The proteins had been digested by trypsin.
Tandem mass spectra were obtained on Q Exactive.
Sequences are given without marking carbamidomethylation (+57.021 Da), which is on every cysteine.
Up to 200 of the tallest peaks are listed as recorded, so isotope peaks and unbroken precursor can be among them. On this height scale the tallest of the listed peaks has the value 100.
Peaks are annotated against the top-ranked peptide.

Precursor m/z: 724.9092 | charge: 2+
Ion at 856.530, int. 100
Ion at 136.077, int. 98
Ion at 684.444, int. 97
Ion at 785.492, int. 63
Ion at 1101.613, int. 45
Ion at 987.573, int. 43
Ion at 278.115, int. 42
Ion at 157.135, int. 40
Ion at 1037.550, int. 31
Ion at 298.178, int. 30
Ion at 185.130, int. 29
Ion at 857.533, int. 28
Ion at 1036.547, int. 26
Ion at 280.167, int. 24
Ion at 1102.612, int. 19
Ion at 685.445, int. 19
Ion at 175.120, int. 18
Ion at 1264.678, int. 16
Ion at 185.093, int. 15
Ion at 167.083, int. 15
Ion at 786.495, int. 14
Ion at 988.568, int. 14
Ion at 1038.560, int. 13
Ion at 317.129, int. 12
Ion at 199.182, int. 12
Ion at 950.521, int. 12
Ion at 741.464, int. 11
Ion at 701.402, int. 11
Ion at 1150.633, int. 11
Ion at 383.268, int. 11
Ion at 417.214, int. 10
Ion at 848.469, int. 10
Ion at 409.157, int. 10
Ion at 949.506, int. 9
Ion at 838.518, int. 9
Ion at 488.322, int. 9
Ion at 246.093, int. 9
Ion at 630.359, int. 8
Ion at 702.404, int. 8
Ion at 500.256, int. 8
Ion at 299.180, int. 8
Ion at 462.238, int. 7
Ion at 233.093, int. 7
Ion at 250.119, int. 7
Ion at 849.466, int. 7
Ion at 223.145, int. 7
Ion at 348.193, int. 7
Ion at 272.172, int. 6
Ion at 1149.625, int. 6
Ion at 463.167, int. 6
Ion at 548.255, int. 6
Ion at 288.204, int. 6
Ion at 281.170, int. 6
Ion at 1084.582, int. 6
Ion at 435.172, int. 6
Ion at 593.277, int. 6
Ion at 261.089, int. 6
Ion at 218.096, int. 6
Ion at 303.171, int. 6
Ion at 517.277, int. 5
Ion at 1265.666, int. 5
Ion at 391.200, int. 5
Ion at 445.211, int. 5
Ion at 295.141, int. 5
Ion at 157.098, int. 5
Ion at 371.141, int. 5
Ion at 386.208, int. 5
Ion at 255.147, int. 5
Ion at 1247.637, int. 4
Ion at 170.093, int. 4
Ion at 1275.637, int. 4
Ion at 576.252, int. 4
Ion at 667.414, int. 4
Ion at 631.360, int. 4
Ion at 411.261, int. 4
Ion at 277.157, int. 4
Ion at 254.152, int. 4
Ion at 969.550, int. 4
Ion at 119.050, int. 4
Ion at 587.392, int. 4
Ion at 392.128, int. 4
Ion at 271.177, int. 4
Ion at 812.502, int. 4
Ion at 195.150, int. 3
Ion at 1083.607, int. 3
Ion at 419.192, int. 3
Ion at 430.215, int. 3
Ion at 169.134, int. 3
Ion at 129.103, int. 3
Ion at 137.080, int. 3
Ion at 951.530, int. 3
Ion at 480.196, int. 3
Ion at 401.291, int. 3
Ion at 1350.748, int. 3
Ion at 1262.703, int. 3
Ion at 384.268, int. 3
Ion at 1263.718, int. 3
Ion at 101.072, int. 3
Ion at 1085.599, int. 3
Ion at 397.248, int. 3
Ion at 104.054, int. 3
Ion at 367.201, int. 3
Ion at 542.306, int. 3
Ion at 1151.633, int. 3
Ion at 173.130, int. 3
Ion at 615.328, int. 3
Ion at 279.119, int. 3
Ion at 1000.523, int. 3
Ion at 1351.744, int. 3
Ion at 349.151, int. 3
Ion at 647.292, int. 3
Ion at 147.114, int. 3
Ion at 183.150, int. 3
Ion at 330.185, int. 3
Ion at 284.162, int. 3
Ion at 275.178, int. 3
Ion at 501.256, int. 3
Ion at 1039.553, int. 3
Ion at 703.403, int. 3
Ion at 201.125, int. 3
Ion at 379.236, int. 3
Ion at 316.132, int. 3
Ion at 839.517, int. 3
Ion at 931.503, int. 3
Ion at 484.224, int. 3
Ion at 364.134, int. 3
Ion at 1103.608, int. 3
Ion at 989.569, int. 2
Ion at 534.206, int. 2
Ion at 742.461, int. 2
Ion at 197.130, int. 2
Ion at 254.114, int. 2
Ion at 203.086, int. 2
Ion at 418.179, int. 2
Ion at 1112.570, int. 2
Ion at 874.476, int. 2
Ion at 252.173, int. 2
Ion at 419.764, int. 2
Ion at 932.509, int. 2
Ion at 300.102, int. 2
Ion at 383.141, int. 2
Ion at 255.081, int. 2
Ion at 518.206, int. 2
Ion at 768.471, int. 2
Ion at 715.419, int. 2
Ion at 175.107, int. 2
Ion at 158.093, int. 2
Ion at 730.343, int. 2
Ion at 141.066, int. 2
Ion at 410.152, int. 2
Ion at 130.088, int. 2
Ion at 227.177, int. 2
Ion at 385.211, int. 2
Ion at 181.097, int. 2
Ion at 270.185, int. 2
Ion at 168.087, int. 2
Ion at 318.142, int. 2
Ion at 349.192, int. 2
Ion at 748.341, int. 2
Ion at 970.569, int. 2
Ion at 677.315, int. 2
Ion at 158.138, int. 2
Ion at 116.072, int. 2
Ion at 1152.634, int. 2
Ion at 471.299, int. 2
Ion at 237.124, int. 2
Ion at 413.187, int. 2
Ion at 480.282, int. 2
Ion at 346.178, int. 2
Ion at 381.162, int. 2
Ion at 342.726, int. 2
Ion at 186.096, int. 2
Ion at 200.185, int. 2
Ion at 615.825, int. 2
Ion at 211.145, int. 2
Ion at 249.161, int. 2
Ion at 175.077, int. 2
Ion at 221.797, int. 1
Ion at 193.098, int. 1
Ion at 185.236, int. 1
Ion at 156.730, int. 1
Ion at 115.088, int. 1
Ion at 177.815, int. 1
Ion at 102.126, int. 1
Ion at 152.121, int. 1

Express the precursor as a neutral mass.
Multiplying (m/z − 1.00728) by 2 gives a neutral mass of 1447.804 Da.

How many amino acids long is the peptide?
Length: 13 residues.

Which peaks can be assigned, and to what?
y(1) +R 175.120
y(2) +L 288.204
y(3) +I 401.291
y(4) +S 488.322
y(5) +V 587.392
y(6) +P 684.444
y(6) 2+ 342.726
y(7) +T 785.492
y(8) +A 856.530
y(9) +M 987.573
y(10) +N 1101.613
y(11) +Y 1264.678
b(2) +AL 185.130
b(3) +Y 348.193
b(4) +N 462.238
b(5) +M 593.277
y(1)-NH3 158.093
y(2)-NH3 271.177
y(4)-NH3 471.299
y(6)-NH3 667.414
y(7)-NH3 768.471
y(8)-H2O 838.518
y(8)-H2O 2+ 419.764
y(10)-H2O 1083.607
y(10)-NH3 1084.582
y(10)-H2O 2+ 542.306
b(3)-H2O 330.185
b(4)-NH3 445.211
b(5)-NH3 576.252
b(6)-NH3 647.292
b(7)-NH3 748.341
a(2) 157.135
int(PV-CO) 169.134
int(SI-CO) 173.130
int(PV) 197.130
int(IL-CO) 199.182
int(SI) 201.125
int(MA) 203.086
int(NM-CO) 218.096
int(IL) 227.177
int(NM) 246.093
int(LY-CO) 249.161
int(YN-CO) 250.119
int(LY) 277.157
int(YN) 278.115
int(TPV-H2O) 280.167
int(PVS) 284.162
int(TPV) 298.178
int(NMA) 317.129
int(TPVS) 385.211
int(LYN) 391.200
int(PVSI) 397.248
int(YNM) 409.157
int(NMAT) 418.179
int(YNMA) 480.196
immonium M 104.054
immonium Y 136.077
immonium Y isotope 137.080
a(2) isotope 158.138
int(IL-CO) isotope 200.185
int(YN) isotope 279.119
int(TPV-H2O) isotope 281.170
int(TPV) isotope 299.180
y(6) isotope 685.445
y(7) isotope 786.495
y(8)-H2O isotope 839.517
y(8) isotope 857.533
y(10) isotope 1102.612
y(10) 2nd isotope 1103.608

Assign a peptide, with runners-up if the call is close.
ALYNMATPVSILR
Reliability: firm
Close rivals: none in contention

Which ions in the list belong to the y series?
y1, y2, y3, y4, y5, y6, y7, y8, y9, y10 and y11.

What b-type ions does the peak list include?
b2, b3, b4 and b5.

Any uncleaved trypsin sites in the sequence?
Missed sites: 0.

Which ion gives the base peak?
Peak at m/z 856.530, assigned y(8): the last 8 residues (ATPVSILR), charge 1+.